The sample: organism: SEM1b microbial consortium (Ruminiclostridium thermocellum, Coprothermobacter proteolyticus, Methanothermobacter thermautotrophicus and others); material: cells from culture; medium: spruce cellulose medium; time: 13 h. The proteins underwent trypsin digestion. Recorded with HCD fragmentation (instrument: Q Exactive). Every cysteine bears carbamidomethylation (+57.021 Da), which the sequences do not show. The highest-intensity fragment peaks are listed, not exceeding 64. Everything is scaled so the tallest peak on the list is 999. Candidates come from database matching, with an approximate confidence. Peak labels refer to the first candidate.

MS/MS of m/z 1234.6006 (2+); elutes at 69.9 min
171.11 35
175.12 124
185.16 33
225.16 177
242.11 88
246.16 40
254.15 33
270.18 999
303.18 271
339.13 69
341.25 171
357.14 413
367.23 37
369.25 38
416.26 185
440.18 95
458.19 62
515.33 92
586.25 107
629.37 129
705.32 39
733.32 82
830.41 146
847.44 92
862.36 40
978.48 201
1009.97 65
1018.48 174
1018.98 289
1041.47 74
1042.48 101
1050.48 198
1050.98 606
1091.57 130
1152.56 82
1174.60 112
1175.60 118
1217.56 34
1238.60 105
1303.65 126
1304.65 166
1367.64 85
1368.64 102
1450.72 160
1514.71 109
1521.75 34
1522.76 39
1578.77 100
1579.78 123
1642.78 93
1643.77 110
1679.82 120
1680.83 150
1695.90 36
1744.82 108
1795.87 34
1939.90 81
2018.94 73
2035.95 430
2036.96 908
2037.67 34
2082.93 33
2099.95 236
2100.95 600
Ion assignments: 175.12 -> y1, 246.16 -> y2, 303.18 -> y3, 416.26 -> y4, 515.33 -> y5, 629.37 -> y6, 847.44 -> y7, 978.48 -> y8, 1091.57 -> y9, 1238.60 -> y10, 1367.64 -> y11, 1514.71 -> y12, 1642.78 -> y14, 2099.95 -> y19, 1050.48 -> y19^2, 270.18 -> b3, 369.25 -> b4, 830.41 -> y7-17, 1174.60 -> y10-64, 1303.65 -> y11-64, 1450.72 -> y12-64, 1521.75 -> y13-64, 1578.77 -> y14-64, 1679.82 -> y15-64, 2035.95 -> y19-64, 2082.93 -> y19-17, 1018.48 -> y19-64^2, 1041.47 -> y19-18^2, 341.25 -> a4, 242.11 -> int PGS, 254.15 -> int VPG, 357.14 -> int PGSD, 367.23 -> int GIVP, 458.19 -> int PGSDT, 1018.98 -> y19-64^2 13C, 1175.60 -> y10-64 13C, 1304.65 -> y11-64 13C, 1368.64 -> y11 13C, 1522.76 -> y13-64 13C, 1579.78 -> y14-64 13C, 1643.77 -> y14 13C, 1680.83 -> y15-64 13C, 2036.96 -> y19-64 13C
Top candidate: VGIVPGSDTGAFEM[Oxidation]LMW[Dioxidation]NVLGAR (prob. 0.90)
Molecular formula: C108H170N28O34S2; Calculated monoisotopic mass: 2467.1876 Da; Intensity explained: 75%; Backbone bonds with an ion: 15 of 22; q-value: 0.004; Protein: phosphoserine transaminase (Cthe_0295, A3DC54); Position in protein: 65-87; Organism: Acetivibrio thermocellus; Precursor neutral mass: 2467.187 Da